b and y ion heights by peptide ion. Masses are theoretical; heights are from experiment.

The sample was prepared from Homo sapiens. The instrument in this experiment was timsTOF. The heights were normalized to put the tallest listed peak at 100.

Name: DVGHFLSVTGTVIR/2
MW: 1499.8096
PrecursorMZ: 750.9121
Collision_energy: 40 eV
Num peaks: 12
272.1241 67 b3
387.2714 100 y3
409.1830 58 b4
545.3406 8 y5
556.2514 47 b5
646.3882 32 y6
669.3355 46 b6
745.4567 71 y7
832.4887 10 y8
945.5728 11 y9
956.4836 60 b9
1286.7216 22 y12

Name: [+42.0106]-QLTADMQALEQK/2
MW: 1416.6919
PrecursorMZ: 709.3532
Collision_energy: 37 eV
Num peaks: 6
275.1714 100 y2
385.2082 52 b3
456.2453 62 b4
702.3127 93 b6
962.4612 75 y8
1033.4983 27 y9

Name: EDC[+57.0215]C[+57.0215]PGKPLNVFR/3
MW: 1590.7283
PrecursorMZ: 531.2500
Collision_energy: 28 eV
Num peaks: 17
322.1874 17 y2
373.2214 73 y6(2+)
405.1075 9 b3
421.2558 30 y3
465.7796 34 y8(2+)
514.3060 100 y9(2+)
535.2987 28 y4
565.1381 34 b4
594.3214 56 y10(2+)
635.7814 48 b11(2+)
648.3828 26 y5
674.3367 17 y11(2+)
719.2123 12 b6
731.8501 62 y12(2+)
745.4355 60 y6
930.5519 31 y8
1027.6047 24 y9

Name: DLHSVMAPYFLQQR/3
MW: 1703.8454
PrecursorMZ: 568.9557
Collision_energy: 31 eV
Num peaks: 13
303.1775 46 y2
431.2361 36 y3
453.2092 100 b4
476.2560 52 y7(2+)
544.3202 52 y4
552.2776 66 b5
670.3450 47 y11(2+)
683.3181 44 b6
691.3886 96 y5
754.3552 41 b7
854.4519 45 y6
951.5047 37 y7
1014.4713 16 b9

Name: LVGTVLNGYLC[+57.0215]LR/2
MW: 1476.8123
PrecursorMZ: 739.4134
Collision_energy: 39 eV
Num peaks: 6
371.2289 100 b4
448.2337 66 y3
583.3813 57 b6
724.3810 60 y5
781.4025 67 y6
895.4454 13 y7

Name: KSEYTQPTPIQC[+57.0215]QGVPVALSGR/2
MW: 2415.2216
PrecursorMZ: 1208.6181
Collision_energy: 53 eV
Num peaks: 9
503.2936 61 y5
508.2402 100 b4
602.3621 45 y6
609.2878 56 b5
699.4148 67 y7
737.3464 52 b6
855.5047 64 y9
935.4469 87 b8
1143.5939 19 y11

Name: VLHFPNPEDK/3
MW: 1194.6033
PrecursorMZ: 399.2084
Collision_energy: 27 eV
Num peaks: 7
262.1397 54 y2
391.1823 78 y3
488.2351 30 y4
492.2327 74 y8(2+)
497.2871 53 b4
602.2780 100 y5
708.3828 27 b6

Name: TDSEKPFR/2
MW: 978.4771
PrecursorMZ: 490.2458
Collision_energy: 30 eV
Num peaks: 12
217.0819 21 b2
304.1139 9 b3
322.1874 7 y2
419.2401 100 y3
433.1565 10 b4
547.3351 46 y4
561.2515 2 b5
658.3043 11 b6
676.3777 21 y5
763.4097 87 y6
805.3727 2 b7
878.4366 29 y7

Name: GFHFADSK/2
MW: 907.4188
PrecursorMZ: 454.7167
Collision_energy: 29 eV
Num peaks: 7
342.1561 48 b3
420.2089 65 y4
489.2245 55 b4
560.2616 68 b5
567.2773 96 y5
675.2885 100 b6
704.3362 78 y6

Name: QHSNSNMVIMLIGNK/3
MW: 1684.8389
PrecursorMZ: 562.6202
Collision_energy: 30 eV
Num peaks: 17
261.1557 55 y2
318.1772 64 y3
400.1612 67 b7(2+)
431.2613 44 y4
449.6954 66 b8(2+)
544.3453 40 y5
554.2318 60 b5
667.3520 36 y12(2+)
668.2747 67 b6
675.3858 100 y6
713.3525 22 b13(2+)
788.4698 38 y7
799.3152 75 b7
887.5383 25 y8
898.3836 52 b8
1011.4677 72 b9
1018.5788 13 y9

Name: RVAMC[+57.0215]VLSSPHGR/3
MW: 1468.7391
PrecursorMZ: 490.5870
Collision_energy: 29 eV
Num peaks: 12
327.2139 41 b3
458.2544 100 b4
466.2521 47 y4
551.2808 47 b10(2+)
553.2841 37 y5
618.2850 41 b5
640.3162 70 y6
717.3535 41 b6
753.4002 49 y7
830.4375 62 b7
852.4686 32 y8
1004.5016 27 b9

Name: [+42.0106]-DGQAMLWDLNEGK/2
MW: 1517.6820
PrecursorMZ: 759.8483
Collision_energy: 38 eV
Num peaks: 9
447.2198 47 y4
560.3038 75 y5
675.3308 74 y6
844.3658 42 b7
861.4101 76 y7
974.4942 61 y8
1105.5347 100 y9
1176.5718 38 y10
1304.6304 18 y11